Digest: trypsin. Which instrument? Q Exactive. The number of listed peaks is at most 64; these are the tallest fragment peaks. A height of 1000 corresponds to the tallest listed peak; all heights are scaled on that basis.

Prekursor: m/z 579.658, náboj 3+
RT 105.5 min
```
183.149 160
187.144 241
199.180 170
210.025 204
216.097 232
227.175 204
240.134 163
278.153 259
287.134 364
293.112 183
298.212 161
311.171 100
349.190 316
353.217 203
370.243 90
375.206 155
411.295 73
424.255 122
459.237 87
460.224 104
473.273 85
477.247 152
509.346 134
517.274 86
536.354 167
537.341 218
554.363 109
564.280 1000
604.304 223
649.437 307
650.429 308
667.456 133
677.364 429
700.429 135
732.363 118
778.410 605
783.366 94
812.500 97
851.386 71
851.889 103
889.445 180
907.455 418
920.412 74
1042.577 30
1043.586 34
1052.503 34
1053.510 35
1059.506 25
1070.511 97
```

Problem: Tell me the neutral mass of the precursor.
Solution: From (m/z − 1.00728) × 3 we get 1735.952 Da.

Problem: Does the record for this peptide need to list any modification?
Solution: Modifications to report: none.

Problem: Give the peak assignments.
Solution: 278.153: y2+ | 349.190: y3+ | 477.247: y4+ | 564.280: y5+ | 677.364: y6+ | 778.410: y7+ | 907.455: y8+ | 1070.511: y9+ | 370.243: b3+ | 554.363: b5+ | 667.456: b6+ | 459.237: y4-H2O+ | 460.224: y4-NH3+ | 889.445: y8-H2O+ | 1052.503: y9-H2O+ | 240.134: b2-NH3+ | 353.217: b3-NH3+ | 536.354: b5-H2O+ | 537.341: b5-NH3+ | 649.437: b6-H2O+ | 812.500: b7-H2O+ | 199.180: int LL-CO | 216.097: int SQ | 227.175: int LL | 287.134: int SQA | 293.112: int YE | 298.212: int LLA | 411.295: int LLAL | 1053.510: y9-H2O+ iso1

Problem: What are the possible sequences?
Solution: QKLLALYETISQAMK
Posterior probability: 0.99

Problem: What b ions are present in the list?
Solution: b3, b5 and b6.

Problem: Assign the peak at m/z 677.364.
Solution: Assignment for m/z 677.364: y6+, i.e. the last 6 residues (ISQAMK), charge 1+.

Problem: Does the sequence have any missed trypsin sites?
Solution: Yes; the enzyme missed 1, after K2.

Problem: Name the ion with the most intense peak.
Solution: It is y5+ at m/z 564.280: the last 5 residues (SQAMK), charge 1+.